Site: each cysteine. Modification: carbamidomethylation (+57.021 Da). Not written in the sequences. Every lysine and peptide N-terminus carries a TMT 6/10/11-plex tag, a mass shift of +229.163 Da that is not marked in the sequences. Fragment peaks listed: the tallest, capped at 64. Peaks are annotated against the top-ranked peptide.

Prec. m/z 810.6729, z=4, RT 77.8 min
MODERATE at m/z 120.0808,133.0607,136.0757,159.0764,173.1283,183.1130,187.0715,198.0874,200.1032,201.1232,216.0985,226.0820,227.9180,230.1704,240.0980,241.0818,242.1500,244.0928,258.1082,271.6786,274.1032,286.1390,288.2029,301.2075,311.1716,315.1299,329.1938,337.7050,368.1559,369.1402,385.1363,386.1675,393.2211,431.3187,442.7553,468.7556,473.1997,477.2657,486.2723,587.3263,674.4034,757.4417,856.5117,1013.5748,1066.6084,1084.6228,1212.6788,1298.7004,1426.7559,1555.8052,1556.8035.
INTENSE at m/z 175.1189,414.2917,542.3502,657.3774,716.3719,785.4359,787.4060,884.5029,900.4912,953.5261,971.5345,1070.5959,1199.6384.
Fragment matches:
159.0764 → SA internal
173.1283 → SI-CO internal
175.1189 → y1
183.1130 → SI-H2O internal
187.0715 → AD internal
198.0874 → QS-H2O internal
200.1032 → AQ internal
201.1232 → SI internal
216.0985 → QS internal
230.1704 → cleaved tag
240.0980 → QE-H2O internal
242.1500 → LQ internal
244.0928 → QD internal
258.1082 → QE internal
274.1032 → SAD internal
286.1390 → VEG internal
288.2029 → y2
301.2075 → b1
315.1299 → DAQ internal
368.1559 → QEQ-H2O internal
386.1675 → QEQ internal
414.2917 → b2
542.3502 → b3
587.3263 → y5
657.3774 → b4
716.3719 → y6
757.4417 → a5
785.4359 → b5
787.4060 → y7
856.5117 → a6
884.5029 → b6
900.4912 → y8
953.5261 → b7-H2O
971.5345 → b7
1013.5748 → y9
1066.6084 → b8-H2O
1070.5959 → y10
1084.6228 → b8
1199.6384 → y11
1212.6788 → b9
1298.7004 → y12
1426.7559 → y13
1555.8052 → y14
1556.8035 → b13
ID: ALQDQVSIQSADAQEQVEGLLAENNALR [99%]
Mods: only the fixed ones
Cleavages seen: 22 of 27
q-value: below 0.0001
Protein: GRIP1-associated protein 1 (GRIPAP1, Q4V328)
Neutral mass: 3238.662 Da
Residues whose order the peaks leave open: S10-A13, N24-A26

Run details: The sample is from Homo sapiens. The study asks how N-glycosylation and ER quality control factors limit plasma membrane trafficking of PMP22 and its Charcot-Marie-Tooth disease variants. Myc-tagged wild type, glycosylation-deficient N41Q and unstable L16P PMP22 were expressed in HEK293 cells and co-immunoprecipitated with anti-myc beads; interacting proteins were quantified by TMT 6-plex against mock (untagged) controls. Sample conditions: strain: HEK293; material: cell lysate; treatment: anti-myc co-immunoprecipitation (PMP22 bait); extract: anti-myc immunoprecipitate; method: TMT 6-plex, MudPIT LC-MS/MS. Proteins were proteolysed with trypsin. Precursors were fragmented using HCD.